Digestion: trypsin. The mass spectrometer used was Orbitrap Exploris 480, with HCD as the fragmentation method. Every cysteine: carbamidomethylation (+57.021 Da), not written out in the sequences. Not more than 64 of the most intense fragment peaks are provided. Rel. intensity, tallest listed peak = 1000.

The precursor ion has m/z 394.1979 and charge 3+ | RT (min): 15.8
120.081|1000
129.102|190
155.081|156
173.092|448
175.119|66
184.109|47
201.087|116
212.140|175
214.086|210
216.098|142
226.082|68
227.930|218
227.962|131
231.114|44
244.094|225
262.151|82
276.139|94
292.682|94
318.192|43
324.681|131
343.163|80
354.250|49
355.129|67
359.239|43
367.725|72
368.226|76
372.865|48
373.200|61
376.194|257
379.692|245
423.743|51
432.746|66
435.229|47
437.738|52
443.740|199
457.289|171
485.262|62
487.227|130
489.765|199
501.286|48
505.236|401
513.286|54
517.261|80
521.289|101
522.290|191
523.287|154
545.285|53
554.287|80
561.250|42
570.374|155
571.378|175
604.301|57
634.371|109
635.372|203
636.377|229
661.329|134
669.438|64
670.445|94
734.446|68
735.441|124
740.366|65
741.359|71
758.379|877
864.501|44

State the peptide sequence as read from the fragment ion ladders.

For the precursor at m/z 394.1979 in charge state 3+, the neutral mass is 1179.572 Da.

The y-ion series, read from the C-terminus, with a start of 19.018 (water plus a proton):
y1 175.119: +156.101 = R
y2 262.151: +87.032 = S
y3 376.194: +114.043 = N
y4 505.236: +129.042 = E
y5 604.301: +99.065 = V
y6 661.329: +57.028 = G
y7 758.379: +97.050 = P
Between the last y ion and the whole peptide (MH+): 422.20 = an open gap

Together the steps give [422.20]PGVENSR, with each open stretch written as its mass.

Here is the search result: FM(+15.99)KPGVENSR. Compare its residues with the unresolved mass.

FM(+15.99)K weighs 422.199, for the gap of 422.20.
Total: 1179.571 Da calculated, 1179.572 Da from the precursor.

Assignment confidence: almost certain, 99%
Annotated peaks: 120.081 = F immonium; 175.119 = y1; 231.114 = b2-64; 262.151 = y2; 343.163 = VEN internal; 372.865 = parent-64^3; 373.200 = parent-64^3+i; 376.194 = y3; 379.692 = y7^2; 435.229 = y8-17^2; 443.740 = y8^2; 485.262 = y9-64^2; 487.227 = y4-18; 505.236 = y4; 517.261 = y9^2; 604.301 = y5; 661.329 = y6; 740.366 = y7-18; 741.359 = y7-17; 758.379 = y7